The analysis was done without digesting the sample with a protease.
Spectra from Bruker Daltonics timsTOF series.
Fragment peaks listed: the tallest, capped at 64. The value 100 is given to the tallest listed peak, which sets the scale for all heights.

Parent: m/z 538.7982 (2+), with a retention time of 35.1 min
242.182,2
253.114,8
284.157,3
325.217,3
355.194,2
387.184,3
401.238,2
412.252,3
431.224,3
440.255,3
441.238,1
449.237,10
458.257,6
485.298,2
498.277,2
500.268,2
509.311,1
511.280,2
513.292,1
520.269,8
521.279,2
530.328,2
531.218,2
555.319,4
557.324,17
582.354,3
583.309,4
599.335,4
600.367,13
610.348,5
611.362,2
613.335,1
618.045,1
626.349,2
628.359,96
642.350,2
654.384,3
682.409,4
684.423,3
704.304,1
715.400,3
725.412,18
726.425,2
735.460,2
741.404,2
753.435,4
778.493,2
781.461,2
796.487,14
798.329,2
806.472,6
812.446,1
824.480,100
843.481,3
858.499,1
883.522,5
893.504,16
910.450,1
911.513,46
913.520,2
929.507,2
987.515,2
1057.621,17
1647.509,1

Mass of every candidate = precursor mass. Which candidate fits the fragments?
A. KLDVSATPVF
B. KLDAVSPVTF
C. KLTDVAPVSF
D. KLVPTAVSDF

(C)

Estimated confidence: 0.99
Annotation: b2 at 242.182 | y2 at 253.114 | internal PVS at 284.157 | b3-H2O at 325.217 | internal APVS at 355.194 | internal TDVA at 387.184 | y4-H2O at 431.224 | y4 at 449.237 | b4 at 458.257 | y5 at 520.269 | y5 13C at 521.279 | b5 at 557.324 | a6 at 600.367 | b6-H2O at 610.348 | b6-H2O 13C at 611.362 | b6 at 628.359 | b7 at 725.412 | b7 13C at 726.425 | a8 at 796.487 | b8-H2O at 806.472 | b8 at 824.480 | a9 at 883.522 | b9-H2O at 893.504 | b9 at 911.513